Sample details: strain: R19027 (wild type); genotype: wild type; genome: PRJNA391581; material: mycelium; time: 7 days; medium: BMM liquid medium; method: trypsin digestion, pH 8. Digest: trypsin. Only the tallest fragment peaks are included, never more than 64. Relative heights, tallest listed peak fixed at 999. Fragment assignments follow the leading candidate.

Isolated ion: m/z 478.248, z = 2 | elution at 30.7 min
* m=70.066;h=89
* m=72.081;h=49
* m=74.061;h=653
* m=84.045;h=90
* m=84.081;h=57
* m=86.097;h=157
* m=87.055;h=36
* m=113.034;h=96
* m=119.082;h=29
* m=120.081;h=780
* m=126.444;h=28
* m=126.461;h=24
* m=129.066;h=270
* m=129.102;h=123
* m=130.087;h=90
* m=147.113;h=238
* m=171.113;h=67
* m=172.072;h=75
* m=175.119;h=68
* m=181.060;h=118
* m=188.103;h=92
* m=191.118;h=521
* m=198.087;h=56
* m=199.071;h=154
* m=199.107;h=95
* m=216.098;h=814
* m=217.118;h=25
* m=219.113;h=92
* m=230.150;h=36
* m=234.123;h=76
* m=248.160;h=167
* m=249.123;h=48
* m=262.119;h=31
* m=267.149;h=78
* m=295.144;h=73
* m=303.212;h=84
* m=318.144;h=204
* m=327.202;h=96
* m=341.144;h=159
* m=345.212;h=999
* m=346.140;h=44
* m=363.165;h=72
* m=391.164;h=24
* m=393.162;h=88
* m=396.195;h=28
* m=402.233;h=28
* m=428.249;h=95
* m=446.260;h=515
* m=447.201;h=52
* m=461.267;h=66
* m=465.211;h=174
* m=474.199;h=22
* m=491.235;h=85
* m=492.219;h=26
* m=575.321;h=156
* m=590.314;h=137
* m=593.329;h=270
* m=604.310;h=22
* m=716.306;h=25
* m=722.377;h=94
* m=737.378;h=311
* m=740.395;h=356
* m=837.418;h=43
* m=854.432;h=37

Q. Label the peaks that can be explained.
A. 147.113 y1 +K, 248.160 y2 +T, 345.212 y3 +P, 446.260 y4 +T, 593.329 y5 +F, 740.395 y6 +F, 854.432 y7 +N, 216.098 b2 +TN, 363.165 b3 +F, 129.102 y1-H2O, 130.087 y1-NH3, 230.150 y2-H2O, 327.202 y3-H2O, 428.249 y4-H2O, 575.321 y5-H2O, 837.418 y7-NH3, 198.087 b2-H2O, 199.071 b2-NH3, 346.140 b3-NH3, 492.219 b4-H2O, 74.061 a1, 188.103 a2, 171.113 int TP-CO, 199.107 int TP, 234.123 int NF-CO, 249.123 int FT, 262.119 int NF, 267.149 int FF-CO, 295.144 int FF, 70.066 Imm-P, 84.081 Imm-K-NH3, 87.055 Imm-N, 120.081 Imm-F

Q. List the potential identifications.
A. TNFFTPTK [99%]